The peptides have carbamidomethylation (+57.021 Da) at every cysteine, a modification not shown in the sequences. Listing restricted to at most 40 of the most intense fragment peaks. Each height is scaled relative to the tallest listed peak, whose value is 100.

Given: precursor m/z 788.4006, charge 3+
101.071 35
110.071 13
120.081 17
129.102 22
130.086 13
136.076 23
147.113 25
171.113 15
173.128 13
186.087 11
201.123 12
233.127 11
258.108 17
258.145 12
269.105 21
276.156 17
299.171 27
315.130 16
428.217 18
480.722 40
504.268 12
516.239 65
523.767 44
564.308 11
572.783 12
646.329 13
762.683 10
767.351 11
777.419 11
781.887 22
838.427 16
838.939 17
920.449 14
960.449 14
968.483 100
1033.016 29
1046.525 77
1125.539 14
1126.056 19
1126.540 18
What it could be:
1) LGQEPYLSSREIGQSVDEVEK, high
Mods: none
Chemical formula: C101H163N27O38
Error: +6.2 ppm
Intensity explained: 46%
Bond coverage: 9 of 20
From protein: Spectrin beta chain, non-erythrocytic 1 (SPTBN1, Q01082)
Residues: 2034-2054
Measured neutral mass: 2362.180 Da
Order not shown by the fragments: P5-Y6, S8-D17, E18-V19
Interpreted peaks:
  101.071 Imm-Q
  129.102 y1-18
  130.086 y1-17
  136.076 Imm-Y
  147.113 y1
  171.113 b2
  258.145 y2-18
  276.156 y2
  299.171 b3
  315.130 GQE internal
  428.217 b4
  504.268 y4
  781.887 y14^2
  838.427 y15^2
  968.483 y17^2
  1033.016 y18^2
  1125.539 y20^2

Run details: Derived from Homo sapiens. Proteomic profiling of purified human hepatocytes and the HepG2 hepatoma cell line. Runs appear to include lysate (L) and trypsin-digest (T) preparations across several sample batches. Sample details: method: Q Exactive, LC-MS/MS. Note that fragmentation was by HCD.